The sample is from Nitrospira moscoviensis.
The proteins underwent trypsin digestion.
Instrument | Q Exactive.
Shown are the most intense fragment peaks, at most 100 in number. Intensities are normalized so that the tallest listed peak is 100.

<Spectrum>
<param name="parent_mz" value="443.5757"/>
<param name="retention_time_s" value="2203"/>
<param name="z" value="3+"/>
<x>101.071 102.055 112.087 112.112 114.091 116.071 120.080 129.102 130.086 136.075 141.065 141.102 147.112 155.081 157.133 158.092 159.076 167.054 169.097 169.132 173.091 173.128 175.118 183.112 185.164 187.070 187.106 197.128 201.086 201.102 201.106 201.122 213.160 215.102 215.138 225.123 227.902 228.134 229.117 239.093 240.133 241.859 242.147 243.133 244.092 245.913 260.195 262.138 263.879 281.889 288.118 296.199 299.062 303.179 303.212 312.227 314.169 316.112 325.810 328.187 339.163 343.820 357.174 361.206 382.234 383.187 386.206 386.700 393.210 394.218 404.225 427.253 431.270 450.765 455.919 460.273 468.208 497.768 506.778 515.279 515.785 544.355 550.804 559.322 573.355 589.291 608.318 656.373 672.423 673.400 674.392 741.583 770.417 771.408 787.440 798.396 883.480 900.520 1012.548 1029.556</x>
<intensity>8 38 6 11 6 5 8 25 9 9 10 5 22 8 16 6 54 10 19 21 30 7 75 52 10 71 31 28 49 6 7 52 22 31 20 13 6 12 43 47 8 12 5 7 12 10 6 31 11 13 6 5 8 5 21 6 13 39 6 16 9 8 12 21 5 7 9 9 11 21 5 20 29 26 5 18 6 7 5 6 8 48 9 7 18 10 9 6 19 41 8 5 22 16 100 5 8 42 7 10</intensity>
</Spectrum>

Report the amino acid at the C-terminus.
Arginine (R)

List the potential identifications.
LDAELNELQKR
Match confidence: 99%

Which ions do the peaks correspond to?
y6 = 787.440; y1 = 175.118; a2 = 201.122; y4 = 544.355; b2 = 229.117; y7 = 900.520; y5 = 673.400; DAE internal = 316.112; imm. E = 102.055; y3 = 431.270; y7^2 = 450.765; y6-NH3 = 770.417; y2 = 303.212; y6^2 = 394.218; AEL internal = 314.169; ELN internal = 357.174; y8 = 1029.556; y10^2 = 608.318; y9^2 = 550.804; ELN-H2O internal = 339.163; imm. Q = 101.071; y8-NH3 = 1012.548; y1-NH3 = 158.092; y5-NH3 = 656.373; imm. R-NH3 = 112.087; y8-NH3^2 = 506.778

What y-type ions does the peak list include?
y1, y2, y3, y4, y5, y6, y7, y8, y9 and y10.